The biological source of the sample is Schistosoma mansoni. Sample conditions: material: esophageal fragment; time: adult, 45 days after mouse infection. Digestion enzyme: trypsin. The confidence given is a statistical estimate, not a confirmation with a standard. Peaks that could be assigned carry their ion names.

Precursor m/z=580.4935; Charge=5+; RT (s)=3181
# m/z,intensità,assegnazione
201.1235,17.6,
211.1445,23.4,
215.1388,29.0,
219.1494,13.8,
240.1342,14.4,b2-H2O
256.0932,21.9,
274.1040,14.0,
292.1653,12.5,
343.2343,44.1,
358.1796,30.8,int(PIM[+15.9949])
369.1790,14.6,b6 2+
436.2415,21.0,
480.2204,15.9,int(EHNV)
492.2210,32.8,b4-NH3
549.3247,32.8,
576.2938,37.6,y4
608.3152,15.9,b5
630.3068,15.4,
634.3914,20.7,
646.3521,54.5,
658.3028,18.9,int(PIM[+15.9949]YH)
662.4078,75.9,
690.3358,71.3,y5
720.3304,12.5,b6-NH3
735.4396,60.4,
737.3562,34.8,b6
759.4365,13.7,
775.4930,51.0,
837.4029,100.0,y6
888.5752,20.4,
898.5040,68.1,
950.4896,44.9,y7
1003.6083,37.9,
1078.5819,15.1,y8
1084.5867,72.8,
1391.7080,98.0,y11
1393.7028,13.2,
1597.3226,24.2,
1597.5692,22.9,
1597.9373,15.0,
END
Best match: KEHNVELPIM[+15.9949]YHPTDKLFNC[+57.0215]IQR
Probability: 90%
Runners-up: none close
Calculated mass: 2897.4317 Da; Mass error: -0.2 ppm; Share of listed intensity explained: 41%; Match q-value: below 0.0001; Protein: Glutathione S-transferase 3, mitochondrial (A0A5K4FCX1); Residues: 48-70; Taxon: Schistosoma mansoni; Precursor neutral mass: 2897.431 Da; Residues the ladder does not order: K1-V5, L7-H12, P13-D15, C20-R23